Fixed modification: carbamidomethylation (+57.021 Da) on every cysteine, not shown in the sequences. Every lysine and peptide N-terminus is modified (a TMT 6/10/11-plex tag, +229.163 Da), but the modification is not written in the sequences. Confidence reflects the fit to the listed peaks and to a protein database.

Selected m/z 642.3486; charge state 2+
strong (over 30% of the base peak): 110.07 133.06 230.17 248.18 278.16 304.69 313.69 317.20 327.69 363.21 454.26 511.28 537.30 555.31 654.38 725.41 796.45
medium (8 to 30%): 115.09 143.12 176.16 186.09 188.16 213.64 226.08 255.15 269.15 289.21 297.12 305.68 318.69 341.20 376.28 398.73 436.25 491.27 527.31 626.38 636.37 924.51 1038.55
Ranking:
1) SHTVAAQGGIN (high, 99%)
Mods: only the fixed ones
Elemental formula: C51[13C]4H91N16[15N]O18
Share of listed intensity explained: 65%
Bond coverage: 10 of 10
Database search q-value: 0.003
From protein: Succinate dehydrogenase [ubiquinone] flavoprotein subunit, mitochondrial (SDHA, P31040)
Residues: 98-108
Organism: Homo sapiens
Order not shown by the fragments: none
Annotated peaks:
* 110.07 = imm(H)
* 133.06 = y1
* 186.09 = internal QG
* 230.17 = cleaved tag
* 289.21 = a1
* 317.20 = b1
* 363.21 = b5 2+
* 398.73 = b6 2+
* 436.25 = b2-H2O
* 454.26 = b2
* 491.27 = b8 2+
* 527.31 = a3
* 537.30 = b3-H2O
* 555.31 = b3
* 626.38 = a4
* 636.37 = b4-H2O
* 654.38 = b4
* 725.41 = b5
* 796.45 = b6
* 924.51 = b7
* 1038.55 = b9

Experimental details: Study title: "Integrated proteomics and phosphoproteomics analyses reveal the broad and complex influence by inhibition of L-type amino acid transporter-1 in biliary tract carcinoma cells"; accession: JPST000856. Organism: Homo sapiens. Sample conditions: strain: KKU-100; material: biliary tract cancer cells; extract: IMAC phosphopeptide enrichment. Proteolytic enzyme: trypsin. Run on Q Exactive.